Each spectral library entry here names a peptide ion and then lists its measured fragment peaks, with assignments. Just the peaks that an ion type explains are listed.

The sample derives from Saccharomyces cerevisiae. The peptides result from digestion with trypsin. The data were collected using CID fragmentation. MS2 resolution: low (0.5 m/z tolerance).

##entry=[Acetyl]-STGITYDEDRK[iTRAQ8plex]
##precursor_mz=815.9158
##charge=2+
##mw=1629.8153
"mass","int","assignment"
"270.09","255","b3-H2O"
"288.15","188","b3"
"451.29","321","y1"
"502.18","164","b5"
"607.26","999","y2"
"608.18","165","y2 M+1"
"615.70","303","y7(2+)"
"647.25","125","b6-H2O"
"700.73","360","y9(2+)"
"806.92","395","p-H2O(2+)"
"851.34","107","y4"
"949.38","138","y5-NH3"
"966.38","360","y5"
"1129.51","290","y6"
"1180.45","242","b10"
"1230.56","738","y7"
"1326.55","148","y8-NH3"
END
Confidence in the match: 0.99

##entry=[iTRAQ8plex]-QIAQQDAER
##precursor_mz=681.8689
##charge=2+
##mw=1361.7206
"mass","int","assignment"
"375.08","766","y3"
"375.98","53","y3 M+1"
"405.29","63","a1"
"433.14","494","b1"
"490.10","52","y4"
"546.23","301","b2"
"617.41","284","b3"
"673.10","294","p-H2O(2+)"
"745.40","196","b4"
"817.29","407","y7"
"873.43","129","b5"
"930.36","418","y8"
"931.30","55","y8 M+1"
"971.44","60","b6-NH3"
"988.49","999","b6"
"989.35","85","b6 M+1"
"1059.43","112","b7"
"1188.64","390","b8"
"1189.64","85","b8 M+1"
END
Confidence in the match: 0.99

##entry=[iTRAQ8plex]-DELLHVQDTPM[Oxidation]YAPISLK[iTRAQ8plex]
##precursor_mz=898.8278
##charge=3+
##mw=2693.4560
"mass","int","assignment"
"627.81","140","b8(2+)"
"651.26","162","y3"
"669.50","167","b9-H2O(2+)"
"678.28","204","b9(2+)"
"775.46","104","b4"
"800.28","131","b11(2+)"
"842.36","109","y12(2+)"
"861.49","999","y5"
"862.40","128","y5 M+1"
"908.50","96","b13-H2O(2+)"
"912.41","91","b5"
"917.32","745","b13(2+)"
"932.41","89","y6"
"965.98","95","b14(2+)"
"1022.72","126","b15(2+)"
"1122.65","225","b17(2+) or b7-NH3"
"1254.46","85","b8"
"1339.79","366","y9"
"1355.68","187","b9"
"1440.76","89","y10"
END
Confidence in the match: 0.98

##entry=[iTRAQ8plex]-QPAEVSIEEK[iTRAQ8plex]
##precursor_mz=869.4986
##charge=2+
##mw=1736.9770
"mass","int","assignment"
"405.15","169","a1"
"433.12","680","b1"
"434.09","123","b1 M+1"
"451.23","336","y1"
"452.17","82","y1 M+1"
"562.27","75","y2-H2O"
"580.10","302","y2"
"709.52","177","y3"
"730.28","82","b4"
"822.21","89","y4"
"829.27","330","b5"
"860.50","146","p-H2O(2+)"
"909.48","297","y5"
"1008.31","120","y6"
"1137.49","66","y7"
"1158.58","156","b8"
"1288.62","157","y9-NH3"
"1305.72","999","y9"
"1306.63","672","y9 M+1"
END
Confidence in the match: 0.99

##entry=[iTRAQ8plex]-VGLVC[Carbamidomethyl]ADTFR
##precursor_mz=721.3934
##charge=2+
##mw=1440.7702
"mass","int","assignment"
"305.12","194","y5(2+) or y2-NH3"
"376.22","181","a1"
"404.17","483","b1"
"405.29","146","b1 M+1"
"423.11","925","y3"
"424.08","234","y3 M+1"
"461.23","132","b2"
"574.17","222","b3"
"575.14","99","b3 M+1"
"769.16","95","y6"
"833.39","148","b5"
"868.30","186","y7"
"904.38","110","b6"
"1019.44","999","b7"
"1020.43","586","b7 M+1"
"1038.43","885","y9"
"1039.42","649","y9 M+1"
"1120.60","143","b8"
"1267.66","114","b9"
"1268.74","96","b9 M+1"
END
Confidence in the match: 0.99